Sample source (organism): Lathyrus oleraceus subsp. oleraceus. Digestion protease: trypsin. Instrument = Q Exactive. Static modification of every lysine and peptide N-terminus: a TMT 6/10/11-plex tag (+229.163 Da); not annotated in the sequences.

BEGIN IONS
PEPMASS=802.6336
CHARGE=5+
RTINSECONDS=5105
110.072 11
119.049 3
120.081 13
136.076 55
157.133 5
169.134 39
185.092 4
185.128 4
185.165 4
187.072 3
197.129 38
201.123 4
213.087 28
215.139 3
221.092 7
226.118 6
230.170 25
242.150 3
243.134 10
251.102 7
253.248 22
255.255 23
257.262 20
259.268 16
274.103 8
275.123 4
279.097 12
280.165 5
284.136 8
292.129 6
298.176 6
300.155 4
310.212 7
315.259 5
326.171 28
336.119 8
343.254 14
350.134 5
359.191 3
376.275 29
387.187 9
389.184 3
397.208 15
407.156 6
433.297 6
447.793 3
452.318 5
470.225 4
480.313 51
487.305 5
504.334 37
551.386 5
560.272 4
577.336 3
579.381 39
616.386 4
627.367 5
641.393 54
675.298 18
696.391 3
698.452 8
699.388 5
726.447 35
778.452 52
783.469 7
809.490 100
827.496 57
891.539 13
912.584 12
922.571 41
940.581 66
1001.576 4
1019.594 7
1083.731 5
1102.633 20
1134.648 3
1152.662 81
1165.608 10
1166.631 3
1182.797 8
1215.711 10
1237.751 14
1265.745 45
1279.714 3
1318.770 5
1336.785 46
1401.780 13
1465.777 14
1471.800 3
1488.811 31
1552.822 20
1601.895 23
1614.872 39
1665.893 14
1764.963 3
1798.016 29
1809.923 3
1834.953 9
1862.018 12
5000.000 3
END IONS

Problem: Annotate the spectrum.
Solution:
376.275 y1 +K
504.334 y2 +Q
641.393 y3 +H
778.452 y4 +H
891.539 y5 +I
1019.594 y6 +Q
1166.631 y7 +M(ox)
1279.714 y8 +I
1465.777 y10 +GE
1552.822 y11 +S
1665.893 y12 +I
1764.963 y13 +V
1862.018 y14 +P
343.254 b1 +L
480.313 b2 +H
579.381 b3 +V
726.447 b4 +F
827.496 b5 +T
940.581 b6 +L
1152.662 b8 +PD
1265.745 b9 +L
1336.785 b10 +A
1614.872 b12 +YD
1834.953 b14 +YG
487.305 y2-NH3
1102.633 y7-CH4SO
1215.711 y8-CH4SO
1401.780 y10-CH4SO
1488.811 y11-CH4SO
1601.895 y12-CH4SO
1798.016 y14-CH4SO
809.490 b5-H2O
922.571 b6-H2O
1134.648 b8-H2O
1318.770 b10-H2O
315.259 a1
452.318 a2
551.386 a3
698.452 a4
912.584 a6
1237.751 a9
157.133 int LA-CO
169.134 int PV-CO
185.092 int PD-CO
185.128 int LA
187.072 int GE
197.129 int PV
201.123 int IS
213.087 int PD
215.139 int TL
221.092 int YG
242.150 int QI
243.134 int LE
251.102 int YD-CO
274.103 int SGE
275.123 int HH
279.097 int YD
292.129 int YGA
300.155 int DLA
310.212 int PVI
326.171 int LPD
336.119 int DYG
350.134 int AYD
387.187 int ISGE
389.184 int IM(ox)Q
397.208 int PDLA
407.156 int DYGA
560.272 int PDLAY
675.298 int PDLAYD
110.072 Imm-H
120.081 Imm-F
136.076 Imm-Y
230.170 whole tag

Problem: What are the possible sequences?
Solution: LHVFTLPDLAYDYGALEPVISGEIM(ox)QIHHQK (confidence 0.99)

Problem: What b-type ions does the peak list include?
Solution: b1, b2, b3, b4, b5, b6, b8, b9, b10, b12 and b14.

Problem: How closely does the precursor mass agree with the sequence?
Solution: From the calculated m/z, 802.6318, an error of +2.3 ppm follows.